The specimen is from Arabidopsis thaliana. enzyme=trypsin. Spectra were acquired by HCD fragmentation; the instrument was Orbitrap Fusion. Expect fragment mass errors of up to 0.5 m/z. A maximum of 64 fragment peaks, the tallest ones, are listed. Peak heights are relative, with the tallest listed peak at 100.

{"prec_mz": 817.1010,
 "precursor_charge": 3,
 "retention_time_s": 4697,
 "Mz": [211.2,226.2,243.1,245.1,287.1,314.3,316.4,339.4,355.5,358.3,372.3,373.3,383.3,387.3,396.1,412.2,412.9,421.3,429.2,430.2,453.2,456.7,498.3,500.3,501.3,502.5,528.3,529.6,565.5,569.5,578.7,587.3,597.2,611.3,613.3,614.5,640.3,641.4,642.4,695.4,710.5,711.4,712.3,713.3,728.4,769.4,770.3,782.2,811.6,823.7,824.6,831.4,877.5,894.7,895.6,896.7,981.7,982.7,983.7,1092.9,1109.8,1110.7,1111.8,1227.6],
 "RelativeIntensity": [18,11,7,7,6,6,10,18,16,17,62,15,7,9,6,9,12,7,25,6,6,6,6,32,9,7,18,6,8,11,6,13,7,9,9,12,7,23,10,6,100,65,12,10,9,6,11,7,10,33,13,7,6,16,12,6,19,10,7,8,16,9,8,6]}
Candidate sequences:
1) NQDAVISIADEALQSALPLKPGAQ (secure)
Molecular formula: C106H177N29O37
Mass error: -2.0 ppm
Cleavages seen: 14 of 23
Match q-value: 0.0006
Termini: one end was not made by the enzyme
Residues whose order the peaks leave open: N1-Q2, I8-A12, P18-L19, P21-Q24
Identified fragments: 710.5: y7, 372.3: y4, 823.7: y8, 500.3: y5, 429.2: b4, 641.4: b6, 981.7: y10, 528.3: b5, 358.3: b3, 1109.8: y11, 894.7: y9, 373.3: y4 M+1, 614.5: b12^2, 226.2: b2-NH3, 982.7: y10 M+1, 642.4: b6 M+1, 501.3: y5 M+1, 412.2: b4-NH3, 728.4: b7, 1110.7: y11 M+1, 243.1: b2, 430.2: b4 M+1, 877.5: y9-NH3, 1227.6: b12